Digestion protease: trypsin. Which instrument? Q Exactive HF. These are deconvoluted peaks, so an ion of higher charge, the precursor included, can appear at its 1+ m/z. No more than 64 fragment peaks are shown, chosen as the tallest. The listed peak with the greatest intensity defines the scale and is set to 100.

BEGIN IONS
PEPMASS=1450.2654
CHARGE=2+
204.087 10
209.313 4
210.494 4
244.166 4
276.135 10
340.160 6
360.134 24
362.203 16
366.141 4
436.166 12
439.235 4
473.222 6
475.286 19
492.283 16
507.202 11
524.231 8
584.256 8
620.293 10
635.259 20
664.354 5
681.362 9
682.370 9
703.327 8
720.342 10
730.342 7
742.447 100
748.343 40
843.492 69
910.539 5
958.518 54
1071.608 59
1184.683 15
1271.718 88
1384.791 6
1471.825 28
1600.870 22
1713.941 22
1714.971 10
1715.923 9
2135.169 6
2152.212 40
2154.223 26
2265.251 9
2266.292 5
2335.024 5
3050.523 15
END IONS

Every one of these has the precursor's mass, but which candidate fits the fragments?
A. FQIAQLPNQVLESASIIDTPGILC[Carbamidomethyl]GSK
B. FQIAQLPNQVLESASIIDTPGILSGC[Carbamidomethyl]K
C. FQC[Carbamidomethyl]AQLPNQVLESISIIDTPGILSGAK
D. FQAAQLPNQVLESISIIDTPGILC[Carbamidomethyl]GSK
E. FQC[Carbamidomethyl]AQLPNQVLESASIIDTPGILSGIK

Best fit: C
For the b and y ions, the match counts are 1 for A, 1 for B, 19 for C, 1 for D and 11 for E.

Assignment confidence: confident
Peak labels:
y8 742.45
y13 1271.72
y9 843.49
y11 1071.61
y10 958.52
y21 2152.21
b6 748.34
y15 1471.83
int(QC[Carbamidomethyl]A) 360.13
y16 1600.87
y17 1713.94
b5 635.26
y5 475.29
y4 362.20
y12 1184.68
b3 436.17
b4 507.20
b2 276.14
y22 2265.25
b6-H2O 730.34
int(PNQ) 340.16
y14 1384.79
y21-NH3 2135.17